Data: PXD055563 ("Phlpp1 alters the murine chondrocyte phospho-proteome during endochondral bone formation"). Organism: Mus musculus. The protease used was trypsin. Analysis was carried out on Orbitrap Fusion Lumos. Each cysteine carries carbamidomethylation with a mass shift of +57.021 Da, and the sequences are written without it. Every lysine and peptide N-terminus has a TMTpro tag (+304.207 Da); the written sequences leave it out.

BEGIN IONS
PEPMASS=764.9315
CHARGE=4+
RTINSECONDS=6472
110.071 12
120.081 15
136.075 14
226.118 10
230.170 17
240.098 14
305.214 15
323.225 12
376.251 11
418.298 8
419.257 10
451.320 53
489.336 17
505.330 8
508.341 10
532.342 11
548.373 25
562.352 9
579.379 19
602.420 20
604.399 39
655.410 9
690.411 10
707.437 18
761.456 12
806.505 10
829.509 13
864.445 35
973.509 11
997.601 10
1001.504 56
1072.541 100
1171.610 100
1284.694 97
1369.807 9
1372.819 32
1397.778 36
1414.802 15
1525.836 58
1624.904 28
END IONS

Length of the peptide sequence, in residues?
Residues: 21.

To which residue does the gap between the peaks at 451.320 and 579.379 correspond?
Spacing 128.059 -> glutamine (Q), residue mass 128.059.

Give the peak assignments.
1072.54 is b_7, 1171.61 is b_8, 1284.69 is b_9, 1525.84 is b_11, 1001.50 is b_6, 451.32 is y_1, 1397.78 is b_10, 864.45 is b_5, 1624.90 is b_12, 579.38 is y_2, 707.44 is y_3, 305.21 is cleaved tag, 1414.80 is y_9-H2O, 110.07 is imm H, 973.51 is a_6, 376.25 is b_1, 690.41 is y_3-NH3, 806.51 is y_4, 562.35 is y_2-NH3

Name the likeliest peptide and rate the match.
AEMLDHAVLLQVIQEQQVQQK
Match probability: 0.99

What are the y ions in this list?
y1, y2, y3 and y4.

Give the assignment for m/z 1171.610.
Peak at m/z 1171.610, assigned b_8: the first 8 residues (AEMLDHAV), charge 1+.

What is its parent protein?
Solute carrier family 38 member 10 (Slc38a10, Q5I012), residues 690 to 710.